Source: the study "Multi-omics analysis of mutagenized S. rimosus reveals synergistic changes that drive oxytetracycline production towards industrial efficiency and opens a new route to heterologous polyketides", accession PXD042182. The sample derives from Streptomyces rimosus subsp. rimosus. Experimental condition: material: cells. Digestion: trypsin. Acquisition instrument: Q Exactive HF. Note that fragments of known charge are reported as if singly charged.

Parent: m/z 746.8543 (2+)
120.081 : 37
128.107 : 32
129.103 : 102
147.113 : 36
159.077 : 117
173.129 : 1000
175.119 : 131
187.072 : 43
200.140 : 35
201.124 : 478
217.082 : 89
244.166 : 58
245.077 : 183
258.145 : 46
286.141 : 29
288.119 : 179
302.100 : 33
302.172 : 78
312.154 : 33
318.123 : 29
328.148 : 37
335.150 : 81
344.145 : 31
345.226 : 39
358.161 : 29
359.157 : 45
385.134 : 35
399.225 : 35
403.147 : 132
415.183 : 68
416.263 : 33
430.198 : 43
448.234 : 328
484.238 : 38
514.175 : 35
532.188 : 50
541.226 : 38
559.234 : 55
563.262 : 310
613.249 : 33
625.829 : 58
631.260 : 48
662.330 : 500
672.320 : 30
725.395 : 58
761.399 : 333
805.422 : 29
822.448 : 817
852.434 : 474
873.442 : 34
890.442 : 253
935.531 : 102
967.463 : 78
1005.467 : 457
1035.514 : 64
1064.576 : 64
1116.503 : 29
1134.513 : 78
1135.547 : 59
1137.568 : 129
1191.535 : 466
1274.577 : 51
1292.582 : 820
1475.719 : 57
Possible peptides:
* TVTGEDEVVDLC(+57.02)R: 99%
Calculated mass: 1491.6875 Da | Share of listed intensity explained: 67% | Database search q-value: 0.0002 | Source protein: Succinyl-diaminopimelate desuccinylase (dapE4, A0ABY3ZEZ4) | Location: 9-21 | Order taken from the database: T1-V2
Fragment assignments:
175.119 → y1
335.150 → y2
448.234 → y3
563.262 → y4
662.330 → y5
761.399 → y6
890.442 → y7
1005.467 → y8
1134.513 → y9
1191.535 → y10
1292.582 → y11
201.124 → b2
302.172 → b3
318.123 → y2-NH3
1116.503 → y9-H2O
1274.577 → y11-H2O
173.129 → a2
159.077 → TG internal
187.072 → GE internal
217.082 → ED-CO internal
245.077 → ED internal
258.145 → VTG internal
288.119 → TGE internal
302.100 → GED internal
344.145 → DEV internal
403.147 → TGED internal